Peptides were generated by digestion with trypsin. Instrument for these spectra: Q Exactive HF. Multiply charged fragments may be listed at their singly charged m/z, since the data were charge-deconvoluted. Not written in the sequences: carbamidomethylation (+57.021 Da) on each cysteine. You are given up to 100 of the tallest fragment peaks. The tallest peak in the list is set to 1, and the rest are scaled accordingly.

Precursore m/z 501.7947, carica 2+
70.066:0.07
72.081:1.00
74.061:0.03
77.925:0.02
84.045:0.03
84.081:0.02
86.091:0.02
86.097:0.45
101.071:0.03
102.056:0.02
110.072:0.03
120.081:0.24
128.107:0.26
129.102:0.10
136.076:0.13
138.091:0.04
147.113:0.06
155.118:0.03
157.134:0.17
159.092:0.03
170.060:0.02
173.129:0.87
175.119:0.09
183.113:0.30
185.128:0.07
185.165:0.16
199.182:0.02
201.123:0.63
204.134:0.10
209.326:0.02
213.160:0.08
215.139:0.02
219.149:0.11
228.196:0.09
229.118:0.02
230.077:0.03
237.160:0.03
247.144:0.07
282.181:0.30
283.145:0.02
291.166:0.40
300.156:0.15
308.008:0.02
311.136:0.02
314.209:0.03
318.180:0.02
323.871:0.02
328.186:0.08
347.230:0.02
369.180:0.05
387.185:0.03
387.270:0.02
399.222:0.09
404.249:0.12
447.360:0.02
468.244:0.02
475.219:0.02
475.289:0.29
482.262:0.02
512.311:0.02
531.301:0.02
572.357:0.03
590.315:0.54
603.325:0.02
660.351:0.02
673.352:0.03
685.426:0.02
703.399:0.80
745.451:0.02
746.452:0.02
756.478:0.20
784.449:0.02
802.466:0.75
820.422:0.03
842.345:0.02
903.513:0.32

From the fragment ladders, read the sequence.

The precursor ion (m/z 501.7947, charge 2+) has a neutral mass of 1001.575 Da.

The y series goes from the C-terminus, and its starting value is water plus a proton (19.018):
y1 147.113: +128.095 = K
y2 204.134: +57.021 = G
y3 291.166: +87.032 = S
y4 404.249: +113.083 = L/I
y5 475.289: +71.040 = A
y6 590.315: +115.026 = D
y7 703.399: +113.084 = L/I
y8 802.466: +99.067 = V
y9 903.513: +101.047 = T
What remains between the final y ion and the whole peptide (MH+)? 99.07 = V

Result: VTVLDALSGK, 1001.576 Da (calculated). Telling L from I takes more than these masses.

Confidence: 0.99
Peak identities: 72.081 is imm. V; 173.129 is a2; 703.399 is y7; 802.466 is y8; 201.123 is b2; 590.315 is y6; 86.097 is imm. L/I; 291.166 is y3; 903.513 is y9; 183.113 is b2-18; 282.181 is b3-18; 475.289 is y5; 157.134 is internal AL-28; 185.165 is internal VL-28; 300.156 is internal LDA; 404.249 is y4; 129.102 is y1-18; 204.134 is y2; 399.222 is internal VLDA; 213.160 is internal VL; 328.186 is internal VLD; 185.128 is internal AL; 147.113 is y1; 74.061 is imm. T; 387.185 is internal DALS; 314.209 is internal TVL; 229.118 is internal LD; 84.081 is imm. K-17; 784.449 is y8-18